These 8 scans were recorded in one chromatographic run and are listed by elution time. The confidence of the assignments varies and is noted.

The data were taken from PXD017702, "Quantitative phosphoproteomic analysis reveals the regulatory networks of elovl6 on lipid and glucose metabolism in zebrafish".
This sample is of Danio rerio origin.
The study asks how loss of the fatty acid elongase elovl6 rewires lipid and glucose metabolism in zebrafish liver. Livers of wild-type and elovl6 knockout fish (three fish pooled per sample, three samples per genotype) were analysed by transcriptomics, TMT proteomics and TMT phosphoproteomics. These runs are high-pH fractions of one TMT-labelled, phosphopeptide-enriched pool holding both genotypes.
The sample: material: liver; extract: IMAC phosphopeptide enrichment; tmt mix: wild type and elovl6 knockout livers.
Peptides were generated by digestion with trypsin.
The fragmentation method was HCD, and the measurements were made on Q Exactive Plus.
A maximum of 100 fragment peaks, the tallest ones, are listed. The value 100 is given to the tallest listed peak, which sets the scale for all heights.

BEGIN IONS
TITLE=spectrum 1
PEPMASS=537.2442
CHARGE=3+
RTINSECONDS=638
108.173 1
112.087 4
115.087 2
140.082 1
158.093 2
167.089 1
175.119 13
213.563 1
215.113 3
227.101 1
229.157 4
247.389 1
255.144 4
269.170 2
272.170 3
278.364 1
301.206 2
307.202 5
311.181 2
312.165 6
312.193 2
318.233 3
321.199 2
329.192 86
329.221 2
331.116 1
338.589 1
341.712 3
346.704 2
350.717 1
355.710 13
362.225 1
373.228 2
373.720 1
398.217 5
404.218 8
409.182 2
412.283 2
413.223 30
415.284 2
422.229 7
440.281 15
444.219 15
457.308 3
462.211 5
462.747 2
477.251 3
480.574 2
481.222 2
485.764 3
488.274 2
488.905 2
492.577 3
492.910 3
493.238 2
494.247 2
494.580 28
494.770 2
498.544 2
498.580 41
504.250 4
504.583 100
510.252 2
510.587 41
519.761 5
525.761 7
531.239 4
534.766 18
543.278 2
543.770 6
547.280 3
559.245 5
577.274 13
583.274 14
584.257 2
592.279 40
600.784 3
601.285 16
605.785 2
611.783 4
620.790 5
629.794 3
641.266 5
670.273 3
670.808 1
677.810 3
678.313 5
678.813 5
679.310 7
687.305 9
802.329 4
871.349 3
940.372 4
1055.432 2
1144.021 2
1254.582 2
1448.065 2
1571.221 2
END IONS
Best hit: [TMT6plex]-ARPSS[Phospho]DQDDGPR (likely); alternatively [TMT6plex]-ARPS[Phospho]SDQDDGPR (unlikely)
Too few site-determining ions to place the modification firmly.
Fragment matches (best match): 112.087 [R-NH3 immonium] | 158.093 [y1-NH3+] | 175.119 [y1+] | 229.157 [b2++] | 255.144 [y2-NH3+] | 269.170 [b3-NH3++] | 272.170 [y2+] | 301.206 [b1+] | 311.181 [y3-H2O+] | 312.165 [y3-NH3+] | 312.193 [b4-H2O++] | 321.199 [b4++] | 329.192 [y3+] | 355.710 [b5-H3PO4++] | 413.223 [b6-H3PO4++] | 440.281 [b2-NH3+] | 444.219 [y4+] | 457.308 [b2+] | 462.211 [b6++] | 477.251 [b7-H3PO4++] | 504.583 [prec-H3PO4+++] | 531.239 [prec-H2O+++] | 534.766 [b8-H3PO4++] | 559.245 [y5+] | 592.279 [b9-H3PO4++] | 620.790 [b10-H3PO4++] | 641.266 [b9++] | 670.273 [y6-NH3+] | 687.305 [y6+] | 802.329 [y7+] | 871.349 [y8-H3PO4+] | 1055.432 [y10-H3PO4+]

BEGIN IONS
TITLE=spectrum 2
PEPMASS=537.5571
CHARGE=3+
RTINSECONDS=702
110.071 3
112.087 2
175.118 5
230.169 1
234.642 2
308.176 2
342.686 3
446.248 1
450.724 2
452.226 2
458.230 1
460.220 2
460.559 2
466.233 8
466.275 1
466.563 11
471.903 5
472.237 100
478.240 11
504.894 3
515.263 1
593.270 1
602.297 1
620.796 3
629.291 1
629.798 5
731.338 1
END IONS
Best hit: [TMT6plex]-SES[Phospho]SES[Phospho]FHRR (likely); alternatively [TMT6plex]-S[Phospho]ESSES[Phospho]FHRR (unlikely)
Too few site-determining ions to place the modification firmly.
Fragment matches (best match): 110.071 [H immonium] | 112.087 [R-NH3 immonium] | 175.118 [y1+] | 230.169 [cleaved tag] | 234.642 [y3++] | 308.176 [y4++] | 342.686 [y5-H3PO4++] | 446.248 [b2+] | 450.724 [y7-H3PO4++] | 504.894 [prec-H3PO4+++] | 515.263 [b3-H3PO4+] | 602.297 [b4-H3PO4+] | 731.338 [b5-H3PO4+]

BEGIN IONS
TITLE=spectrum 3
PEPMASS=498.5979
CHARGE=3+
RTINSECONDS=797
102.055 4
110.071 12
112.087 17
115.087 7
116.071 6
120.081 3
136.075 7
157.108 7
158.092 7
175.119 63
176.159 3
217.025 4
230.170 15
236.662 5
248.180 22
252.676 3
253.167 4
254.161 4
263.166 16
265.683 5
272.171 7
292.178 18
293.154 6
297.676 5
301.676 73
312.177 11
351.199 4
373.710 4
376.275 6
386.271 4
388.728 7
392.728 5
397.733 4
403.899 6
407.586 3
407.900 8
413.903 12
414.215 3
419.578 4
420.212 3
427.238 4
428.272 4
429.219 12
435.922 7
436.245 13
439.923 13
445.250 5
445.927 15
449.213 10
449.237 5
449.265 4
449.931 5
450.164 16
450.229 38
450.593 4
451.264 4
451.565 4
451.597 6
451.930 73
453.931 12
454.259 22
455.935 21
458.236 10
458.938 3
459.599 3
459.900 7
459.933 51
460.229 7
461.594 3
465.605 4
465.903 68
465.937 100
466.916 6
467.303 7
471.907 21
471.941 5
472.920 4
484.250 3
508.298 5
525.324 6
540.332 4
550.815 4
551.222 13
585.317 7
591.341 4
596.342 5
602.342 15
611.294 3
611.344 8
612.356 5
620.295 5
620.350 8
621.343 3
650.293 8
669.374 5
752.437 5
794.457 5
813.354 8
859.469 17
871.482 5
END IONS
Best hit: [TMT6plex]-RTDLS[Phospho]SPPRR (possible); alternatively [TMT6plex]-RTDLSS[Phospho]PPRR (unlikely)
Too few site-determining ions to place the modification firmly.
Fragment matches (best match): 112.087 [R-NH3 immonium] | 157.108 [y1-H2O+] | 158.092 [y1-NH3+] | 175.119 [y1+] | 230.170 [cleaved tag] | 263.166 [y4++] | 297.676 [y5-H2O++] | 301.676 [b3++] | 386.271 [b1+] | 392.728 [b5-H3PO4++] | 397.733 [y7-H3PO4++] | 428.272 [y3+] | 436.245 [b6-H3PO4++] | 465.937 [prec-H3PO4+++] | 508.298 [y4-NH3+] | 525.324 [y4+] | 585.317 [b3-NH3+] | 602.342 [b3+] | 611.344 [b9-H3PO4++] | 612.356 [y5+] | 794.457 [y7-H3PO4+] | 871.482 [b6-H3PO4+]

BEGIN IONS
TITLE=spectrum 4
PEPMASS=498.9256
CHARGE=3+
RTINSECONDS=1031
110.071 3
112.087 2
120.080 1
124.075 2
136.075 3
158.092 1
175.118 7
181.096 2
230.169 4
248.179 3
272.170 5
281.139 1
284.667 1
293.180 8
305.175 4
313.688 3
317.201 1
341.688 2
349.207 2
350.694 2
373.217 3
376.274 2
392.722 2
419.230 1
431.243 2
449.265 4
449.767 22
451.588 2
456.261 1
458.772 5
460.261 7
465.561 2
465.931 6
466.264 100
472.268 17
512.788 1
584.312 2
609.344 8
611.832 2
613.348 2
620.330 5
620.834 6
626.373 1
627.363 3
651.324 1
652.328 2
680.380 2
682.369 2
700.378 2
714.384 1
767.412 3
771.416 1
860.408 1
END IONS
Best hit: [TMT6plex]-SNS[Phospho]LSAPRPTR (confident)
Fragment matches: 112.087 [R-NH3 immonium] | 158.092 [y1-NH3+] | 175.118 [y1+] | 230.169 [cleaved tag] | 305.175 [y5-NH3++] | 313.688 [y5++] | 317.201 [b1+] | 349.207 [y6++] | 373.217 [y3+] | 392.722 [y7++] | 431.243 [b2+] | 449.265 [y8++] | 466.264 [prec-H3PO4+++] | 512.788 [b8-H3PO4++] | 609.344 [y5-NH3+] | 611.832 [b10-H3PO4++] | 613.348 [b4-H3PO4+] | 626.373 [y5+] | 680.380 [y6-NH3+] | 700.378 [b5-H3PO4+] | 767.412 [y7-NH3+] | 771.416 [b6-H3PO4+]

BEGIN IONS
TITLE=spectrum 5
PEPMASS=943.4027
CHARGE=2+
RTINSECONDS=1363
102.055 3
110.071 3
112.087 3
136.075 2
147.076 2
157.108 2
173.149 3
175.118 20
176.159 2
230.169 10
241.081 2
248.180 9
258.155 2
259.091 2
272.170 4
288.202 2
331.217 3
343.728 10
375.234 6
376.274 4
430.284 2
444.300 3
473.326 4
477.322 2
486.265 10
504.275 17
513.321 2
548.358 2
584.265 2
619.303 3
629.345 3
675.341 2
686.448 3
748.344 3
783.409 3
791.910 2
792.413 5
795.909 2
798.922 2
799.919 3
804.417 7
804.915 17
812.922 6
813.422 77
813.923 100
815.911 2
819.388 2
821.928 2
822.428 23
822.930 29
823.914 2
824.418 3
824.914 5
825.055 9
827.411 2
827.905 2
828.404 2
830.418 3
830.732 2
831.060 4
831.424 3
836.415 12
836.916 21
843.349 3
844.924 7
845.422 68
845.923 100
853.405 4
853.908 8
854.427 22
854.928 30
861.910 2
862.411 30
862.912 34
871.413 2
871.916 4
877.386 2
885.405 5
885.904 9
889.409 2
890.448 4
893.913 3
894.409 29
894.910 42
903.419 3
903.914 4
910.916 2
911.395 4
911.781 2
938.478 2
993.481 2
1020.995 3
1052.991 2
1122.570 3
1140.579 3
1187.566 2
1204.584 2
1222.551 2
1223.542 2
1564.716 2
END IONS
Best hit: [TMT6plex]-TLS[Phospho]RGM[Oxidation]S[Phospho]EDESLR (probable)
Fragment matches: 102.055 [E immonium] | 112.087 [R-NH3 immonium] | 157.108 [y1-H2O+] | 175.118 [y1+] | 230.169 [cleaved tag] | 288.202 [y2+] | 331.217 [b1+] | 375.234 [y3+] | 444.300 [b2+] | 486.265 [y4-H2O+] | 504.275 [y4+] | 513.321 [b3-H3PO4+] | 619.303 [y5+] | 748.344 [y6+] | 824.418 [b5+] | 894.409 [prec-H3PO4++] | 894.910 [prec-H3PO4++ isotope] | 911.395 [prec-CH4SO++]

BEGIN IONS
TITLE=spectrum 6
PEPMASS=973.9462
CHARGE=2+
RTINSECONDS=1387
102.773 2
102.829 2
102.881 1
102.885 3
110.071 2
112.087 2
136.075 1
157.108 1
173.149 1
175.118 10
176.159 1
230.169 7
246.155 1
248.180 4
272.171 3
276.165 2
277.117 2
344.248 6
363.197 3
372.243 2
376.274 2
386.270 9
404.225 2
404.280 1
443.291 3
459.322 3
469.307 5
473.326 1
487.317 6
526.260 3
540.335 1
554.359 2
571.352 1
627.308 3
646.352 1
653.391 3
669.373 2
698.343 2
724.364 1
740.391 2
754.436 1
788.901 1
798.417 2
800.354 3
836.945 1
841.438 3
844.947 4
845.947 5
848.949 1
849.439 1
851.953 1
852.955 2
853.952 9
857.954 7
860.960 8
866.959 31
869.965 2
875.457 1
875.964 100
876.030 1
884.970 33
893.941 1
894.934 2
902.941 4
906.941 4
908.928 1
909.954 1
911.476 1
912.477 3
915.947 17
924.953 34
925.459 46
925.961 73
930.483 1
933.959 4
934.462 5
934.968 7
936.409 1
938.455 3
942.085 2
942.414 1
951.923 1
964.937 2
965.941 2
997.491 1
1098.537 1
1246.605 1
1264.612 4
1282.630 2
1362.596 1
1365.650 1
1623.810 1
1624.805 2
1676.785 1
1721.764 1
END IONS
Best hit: [TMT6plex]-RTPS[Phospho]TSS[Phospho]TLTYSTR (possible); alternatively [TMT6plex]-RTPS[Phospho]TS[Phospho]STLTYSTR (unlikely); alternatively [TMT6plex]-RT[Phospho]PSTSS[Phospho]TLTYSTR (unlikely); alternatively [TMT6plex]-RT[Phospho]PSTS[Phospho]STLTYSTR (unlikely)
Too few site-determining ions to place the modification firmly.
Fragment matches (best match): 112.087 [R-NH3 immonium] | 136.075 [Y immonium] | 157.108 [y1-H2O+] | 175.118 [y1+] | 230.169 [cleaved tag] | 276.165 [y2+] | 363.197 [y3+] | 386.270 [b1+] | 459.322 [a2+] | 469.307 [b2-H2O+] | 487.317 [b2+] | 526.260 [y4+] | 627.308 [y5+] | 653.391 [b4-H3PO4+] | 740.391 [y6+] | 754.436 [b5-H3PO4+] | 841.438 [y7+] | 924.953 [prec-H3PO4++] | 925.459 [prec-H3PO4++ isotope] | 925.961 [prec-H3PO4++ 2nd isotope] | 964.937 [prec-H2O++] | 997.491 [y9-H3PO4+] | 1098.537 [y10-H3PO4+] | 1362.596 [y12-H3PO4+]

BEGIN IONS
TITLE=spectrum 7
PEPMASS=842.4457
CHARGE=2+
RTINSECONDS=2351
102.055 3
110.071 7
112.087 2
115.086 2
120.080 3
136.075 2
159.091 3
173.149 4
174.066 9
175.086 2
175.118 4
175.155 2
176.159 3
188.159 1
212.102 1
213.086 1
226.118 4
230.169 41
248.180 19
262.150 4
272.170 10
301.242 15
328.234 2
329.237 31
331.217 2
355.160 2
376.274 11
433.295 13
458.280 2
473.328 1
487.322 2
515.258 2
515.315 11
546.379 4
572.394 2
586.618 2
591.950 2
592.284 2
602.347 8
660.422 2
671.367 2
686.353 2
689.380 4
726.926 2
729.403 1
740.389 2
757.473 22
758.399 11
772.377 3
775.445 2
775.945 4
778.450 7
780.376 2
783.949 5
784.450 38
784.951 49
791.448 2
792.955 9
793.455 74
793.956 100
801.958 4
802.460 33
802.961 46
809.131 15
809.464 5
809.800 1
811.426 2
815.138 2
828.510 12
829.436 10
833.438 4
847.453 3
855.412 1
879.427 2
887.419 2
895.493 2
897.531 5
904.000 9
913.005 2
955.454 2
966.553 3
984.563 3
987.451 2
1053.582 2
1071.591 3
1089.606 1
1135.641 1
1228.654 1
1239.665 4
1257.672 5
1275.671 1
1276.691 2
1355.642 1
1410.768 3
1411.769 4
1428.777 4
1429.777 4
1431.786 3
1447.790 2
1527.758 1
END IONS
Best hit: [TMT6plex]-VWSSS[Phospho]APNLGK[TMT6plex] (confident)
Fragment matches: 159.091 [W immonium] | 230.169 [cleaved tag] | 301.242 [a1+] | 329.237 [b1+] | 376.274 [y1+] | 433.295 [y2+] | 487.322 [a2+] | 515.315 [b2+] | 546.379 [y3+] | 602.347 [b3+] | 660.422 [y4+] | 671.367 [b4-H2O+] | 689.380 [b4+] | 757.473 [y5+] | 758.399 [b5-H3PO4+] | 793.455 [prec-H3PO4++] | 793.956 [prec-H3PO4++ isotope] | 828.510 [y6+] | 829.436 [b6-H3PO4+] | 833.438 [prec-H2O++] | 897.531 [y7-H3PO4+] | 984.563 [y8-H3PO4+] | 1071.591 [y9-H3PO4+] | 1257.672 [y10-H3PO4+] | 1355.642 [y10+]

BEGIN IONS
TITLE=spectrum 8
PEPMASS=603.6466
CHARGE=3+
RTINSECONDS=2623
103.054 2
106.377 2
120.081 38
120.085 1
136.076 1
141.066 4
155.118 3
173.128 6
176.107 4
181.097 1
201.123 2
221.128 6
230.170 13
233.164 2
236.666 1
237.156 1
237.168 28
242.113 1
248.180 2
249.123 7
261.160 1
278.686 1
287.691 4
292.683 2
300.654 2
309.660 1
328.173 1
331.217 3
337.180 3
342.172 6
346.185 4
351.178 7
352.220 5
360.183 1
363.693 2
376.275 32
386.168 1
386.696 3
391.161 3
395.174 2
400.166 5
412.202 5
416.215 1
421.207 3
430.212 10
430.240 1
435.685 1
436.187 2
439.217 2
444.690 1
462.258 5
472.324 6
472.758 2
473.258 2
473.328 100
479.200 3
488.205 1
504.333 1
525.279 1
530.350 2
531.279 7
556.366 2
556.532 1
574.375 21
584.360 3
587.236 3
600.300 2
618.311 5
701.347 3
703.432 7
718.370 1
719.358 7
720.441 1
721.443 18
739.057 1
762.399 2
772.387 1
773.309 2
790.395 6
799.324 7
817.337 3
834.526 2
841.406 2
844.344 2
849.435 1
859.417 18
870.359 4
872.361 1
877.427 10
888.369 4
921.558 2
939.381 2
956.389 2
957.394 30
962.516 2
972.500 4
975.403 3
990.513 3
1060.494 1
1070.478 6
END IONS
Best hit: [TMT6plex]-TMS[Phospho]STASIFTPK[TMT6plex] (probable); alternatively [TMT6plex]-TMSS[Phospho]TASIFTPK[TMT6plex] (unlikely)
Too few site-determining ions to place the modification firmly.
Fragment matches (best match): 120.081 [F immonium] | 173.128 [internal SI-CO] | 201.123 [internal SI] | 221.128 [internal FT-CO] | 230.170 [cleaved tag] | 233.164 [internal IF-CO] | 237.168 [y2++] | 249.123 [internal FT] | 261.160 [internal IF] | 278.686 [y3-H2O++] | 287.691 [y3++] | 331.217 [b1+] | 352.220 [y4-H2O++] | 376.275 [y1+] | 462.258 [b2+] | 473.328 [y2+] | 531.279 [b3-H3PO4+] | 556.366 [y3-H2O+] | 574.375 [y3+] | 618.311 [b4-H3PO4+] | 703.432 [y4-H2O+] | 719.358 [b5-H3PO4+] | 721.443 [y4+] | 790.395 [b6-H3PO4+] | 799.324 [b5-H2O+] | 817.337 [b5+] | 834.526 [y5+] | 870.359 [b6-H2O+] | 877.427 [b7-H3PO4+] | 888.369 [b6+] | 921.558 [y6+] | 957.394 [b7-H2O+] | 975.403 [b7+] | 990.513 [b8-H3PO4+] | 1070.478 [b8-H2O+]